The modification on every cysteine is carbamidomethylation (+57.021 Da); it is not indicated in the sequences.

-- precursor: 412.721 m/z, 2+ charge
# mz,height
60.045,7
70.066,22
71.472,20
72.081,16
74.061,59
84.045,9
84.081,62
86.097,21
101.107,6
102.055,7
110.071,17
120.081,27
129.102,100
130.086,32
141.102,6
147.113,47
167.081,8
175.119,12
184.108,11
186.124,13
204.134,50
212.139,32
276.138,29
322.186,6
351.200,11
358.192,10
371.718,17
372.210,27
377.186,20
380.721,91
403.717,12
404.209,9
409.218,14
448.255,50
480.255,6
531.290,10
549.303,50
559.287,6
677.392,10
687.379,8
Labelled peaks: y1 at 147.11, y2 at 204.13, y3 at 351.20, y4 at 448.26, y5 at 549.30, y6 at 677.39, b2 at 276.14, b3 at 377.19, y1-H2O at 129.10, y1-NH3 at 130.09, y2-H2O at 186.12, y5-H2O at 531.29, b2-CH4SO at 212.14, p-CH4SO++ at 380.72, p-H2O++ at 403.72, p-NH3++ at 404.21, immonium P at 70.07, immonium T at 74.06, immonium K-NH3 at 84.08, immonium K at 101.11, immonium F at 120.08
Leading candidate: M(+15.99)KTPFGK
Reliability: 99%
Molecular formula: C37H61N9O10S
Theoretical neutral mass: 823.4262 Da
Bonds covered: 6 of 6
Precursor neutral mass: 823.427 Da

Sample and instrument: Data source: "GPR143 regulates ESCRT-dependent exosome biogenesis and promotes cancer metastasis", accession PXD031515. The sample was sourced from Homo sapiens. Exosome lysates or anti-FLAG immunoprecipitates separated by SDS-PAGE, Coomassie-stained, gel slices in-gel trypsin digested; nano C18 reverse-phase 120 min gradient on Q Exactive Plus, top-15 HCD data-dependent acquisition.